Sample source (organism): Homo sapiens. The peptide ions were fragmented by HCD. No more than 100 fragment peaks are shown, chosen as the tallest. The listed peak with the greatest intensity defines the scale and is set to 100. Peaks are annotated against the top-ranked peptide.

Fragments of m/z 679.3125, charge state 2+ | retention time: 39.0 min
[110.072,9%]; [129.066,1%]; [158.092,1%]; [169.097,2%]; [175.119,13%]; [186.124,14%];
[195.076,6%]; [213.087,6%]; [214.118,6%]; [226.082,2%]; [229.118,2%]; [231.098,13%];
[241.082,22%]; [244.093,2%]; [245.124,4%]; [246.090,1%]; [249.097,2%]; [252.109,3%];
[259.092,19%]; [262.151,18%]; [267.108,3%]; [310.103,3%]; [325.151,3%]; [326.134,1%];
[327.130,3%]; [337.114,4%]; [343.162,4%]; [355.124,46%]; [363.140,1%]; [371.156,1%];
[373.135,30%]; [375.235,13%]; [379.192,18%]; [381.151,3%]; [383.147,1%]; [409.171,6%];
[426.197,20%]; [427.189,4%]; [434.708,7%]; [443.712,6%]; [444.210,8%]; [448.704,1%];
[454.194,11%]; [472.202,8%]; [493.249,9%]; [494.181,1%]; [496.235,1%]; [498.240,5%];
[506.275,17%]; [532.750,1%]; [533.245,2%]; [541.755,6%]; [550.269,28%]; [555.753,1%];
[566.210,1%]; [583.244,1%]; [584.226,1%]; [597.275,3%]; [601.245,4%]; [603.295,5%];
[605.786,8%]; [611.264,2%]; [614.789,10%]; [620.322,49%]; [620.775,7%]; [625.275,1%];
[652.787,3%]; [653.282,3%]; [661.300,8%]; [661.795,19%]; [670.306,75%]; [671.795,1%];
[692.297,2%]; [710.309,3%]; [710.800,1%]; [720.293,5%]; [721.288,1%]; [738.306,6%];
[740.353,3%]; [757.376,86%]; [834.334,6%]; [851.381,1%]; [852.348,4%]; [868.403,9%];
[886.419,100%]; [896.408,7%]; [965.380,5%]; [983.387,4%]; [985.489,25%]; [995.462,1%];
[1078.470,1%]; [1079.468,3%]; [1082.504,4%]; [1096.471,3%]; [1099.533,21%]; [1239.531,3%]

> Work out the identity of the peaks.
| m/z | ion |
|---|---|
| 175.12 | y1 +R |
| 262.15 | y2 +S |
| 375.24 | y3 +I |
| 506.28 | y4 +M |
| 620.32 | y5 +N |
| 757.38 | y6 +H |
| 379.19 | y6²⁺ |
| 886.42 | y7 +E |
| 443.71 | y7²⁺ |
| 985.49 | y8 +V |
| 493.25 | y8²⁺ |
| 1099.53 | y9 +N |
| 550.27 | y9²⁺ |
| 614.79 | y10²⁺ +E |
| 259.09 | b2 +EE |
| 373.14 | b3 +N |
| 472.20 | b4 +V |
| 601.25 | b5 +E |
| 738.31 | b6 +H |
| 852.35 | b7 +N |
| 983.39 | b8 +M |
| 1096.47 | b9 +I |
| 158.09 | y1-NH3 |
| 245.12 | y2-NH3 |
| 603.30 | y5-NH3 |
| 740.35 | y6-NH3 |
| 868.40 | y7-H2O |
| 434.71 | y7-H2O²⁺ |
| 1082.50 | y9-NH3 |
| 541.76 | y9-NH3²⁺ |
| 605.79 | y10-H2O²⁺ |
| 241.08 | b2-H2O |
| 355.12 | b3-H2O |
| 454.19 | b4-H2O |
| 584.23 | b5-NH3 |
| 720.29 | b6-H2O |
| 834.33 | b7-H2O |
| 965.38 | b8-H2O |
| 1078.47 | b9-H2O |
| 231.10 | a2 |
| 444.21 | a4 |
| 710.31 | a6 |
| 670.31 | precursor-H2O²⁺ |
| 186.12 | internal NV-CO |
| 214.12 | internal NV |
| 226.08 | internal EN-H2O |
| 229.12 | internal VE |
| 244.09 | internal EN |
| 246.09 | internal NM |
| 249.10 | internal EH-H2O |
| 252.11 | internal HN |
| 267.11 | internal EH |
| 325.15 | internal ENV-H2O |
| 343.16 | internal ENV |
| 363.14 | internal EHN-H2O |
| 381.15 | internal EHN |
| 383.15 | internal HNM |
| 496.24 | internal HNMI |
| 110.07 | immonium H |

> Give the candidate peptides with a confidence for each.
EENVEHNMISR
P(correct): 99%

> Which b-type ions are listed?
b2, b3, b4, b5, b6, b7, b8 and b9.